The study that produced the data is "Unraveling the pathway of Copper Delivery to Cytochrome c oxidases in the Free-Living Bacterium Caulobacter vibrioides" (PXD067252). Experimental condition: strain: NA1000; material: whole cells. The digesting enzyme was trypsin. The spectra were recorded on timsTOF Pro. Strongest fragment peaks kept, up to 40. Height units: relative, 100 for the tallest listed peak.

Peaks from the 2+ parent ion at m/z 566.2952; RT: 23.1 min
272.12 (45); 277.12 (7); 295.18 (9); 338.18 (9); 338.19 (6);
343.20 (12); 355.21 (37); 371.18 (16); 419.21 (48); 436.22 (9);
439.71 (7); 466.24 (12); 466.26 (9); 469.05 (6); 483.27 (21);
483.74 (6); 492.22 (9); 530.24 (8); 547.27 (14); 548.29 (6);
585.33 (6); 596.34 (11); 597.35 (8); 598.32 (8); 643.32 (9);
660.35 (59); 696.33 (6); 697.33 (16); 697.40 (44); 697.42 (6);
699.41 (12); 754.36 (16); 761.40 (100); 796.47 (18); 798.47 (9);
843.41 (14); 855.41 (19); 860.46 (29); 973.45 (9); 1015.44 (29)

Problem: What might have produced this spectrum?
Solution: AAEVTLQPM(ox)R
Match probability: 0.99
Other contenders: none close

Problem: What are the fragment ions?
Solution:
m/z 761.40: y6
m/z 660.35: y5
m/z 419.21: y3
m/z 272.12: b3
m/z 697.40: y6-CH4SO
m/z 355.21: y3-CH4SO
m/z 860.46: y7
m/z 796.47: y7-CH4SO
m/z 547.27: y4
m/z 343.20: int. TLQ
m/z 643.32: y5-NH3
m/z 530.24: y4-NH3
m/z 585.33: b6

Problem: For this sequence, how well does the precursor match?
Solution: The calculated m/z is 566.2950, so the error is +0.4 ppm.

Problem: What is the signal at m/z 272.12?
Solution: m/z 272.12, ion b3, the first 3 residues (AAE), charge 1+.

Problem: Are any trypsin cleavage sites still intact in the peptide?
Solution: Zero missed sites.